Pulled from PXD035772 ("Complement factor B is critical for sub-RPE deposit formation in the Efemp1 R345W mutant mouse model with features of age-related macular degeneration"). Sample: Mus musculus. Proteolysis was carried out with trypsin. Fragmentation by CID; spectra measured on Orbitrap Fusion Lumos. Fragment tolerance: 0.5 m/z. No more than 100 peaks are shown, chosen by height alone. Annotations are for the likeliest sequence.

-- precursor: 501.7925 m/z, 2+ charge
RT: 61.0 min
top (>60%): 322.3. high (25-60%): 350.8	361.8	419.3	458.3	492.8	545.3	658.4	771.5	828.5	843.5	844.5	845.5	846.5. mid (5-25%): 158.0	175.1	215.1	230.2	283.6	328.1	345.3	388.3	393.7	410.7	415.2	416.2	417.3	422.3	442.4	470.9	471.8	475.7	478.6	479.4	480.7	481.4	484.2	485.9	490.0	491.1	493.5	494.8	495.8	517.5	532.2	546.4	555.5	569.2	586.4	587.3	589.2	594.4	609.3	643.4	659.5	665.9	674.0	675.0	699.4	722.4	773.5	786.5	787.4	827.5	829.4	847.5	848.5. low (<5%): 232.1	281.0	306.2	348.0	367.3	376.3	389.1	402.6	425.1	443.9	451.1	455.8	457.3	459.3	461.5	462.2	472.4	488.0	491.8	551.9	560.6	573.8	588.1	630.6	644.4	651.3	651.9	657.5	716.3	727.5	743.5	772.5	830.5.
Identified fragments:
ion	m/z
y1 +R	175.1
y2 +G	232.1
y3 +I	345.3
y4 +L	458.3
y5 +E	587.3
y6 +E	716.3
b2 +(tmt)-GE	416.2
b3 +E	545.3
b4 +L	658.4
b5 +I	771.5
b6 +G	828.5
y2-NH3	215.1
y6-NH3	699.4
a2	388.3
a5	743.5
prec-H2O++	492.8
y4 M+1	459.3
b3 M+1	546.4
b4 M+1	659.5
b5 M+1	772.5
b6 M+1	829.4
Ranking: {"(tmt)-GEELIGR": "50%", "(tmt)-GEELLGR": "50%"}
The I/L forms fit the peaks equally well.